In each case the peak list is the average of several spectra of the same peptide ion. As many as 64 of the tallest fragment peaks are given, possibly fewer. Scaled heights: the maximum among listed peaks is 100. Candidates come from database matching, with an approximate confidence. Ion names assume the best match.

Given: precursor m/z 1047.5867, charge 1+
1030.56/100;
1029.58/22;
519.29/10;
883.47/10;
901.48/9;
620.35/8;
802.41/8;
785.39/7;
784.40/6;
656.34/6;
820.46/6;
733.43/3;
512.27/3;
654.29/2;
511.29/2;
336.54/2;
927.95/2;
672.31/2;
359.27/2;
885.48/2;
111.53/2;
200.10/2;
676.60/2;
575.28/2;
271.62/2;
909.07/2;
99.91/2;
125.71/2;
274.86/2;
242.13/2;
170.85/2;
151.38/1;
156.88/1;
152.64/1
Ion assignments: y3 +LVK (359.27), y4 +C[Carbamidomethyl] (519.29), y5 +T (620.35), y6 +L (733.43), y7 +S (820.46), b7 (802.41), b8 +V (901.48), b5-H2O (511.29), b5-NH3 (512.27), b6-NH3 (672.31), b7-H2O (784.40), b7-NH3 (785.39), b8-H2O (883.47), precursor-H2O (1029.58), precursor-NH3 (1030.56)
First choice: QVSLTC[Carbamidomethyl]LVK - 99%
Formula: C45H82N12O14S
Intensity explained: 84%
Order not fixed by the main ion series: Q1-V2

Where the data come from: The fragments were produced by HCD.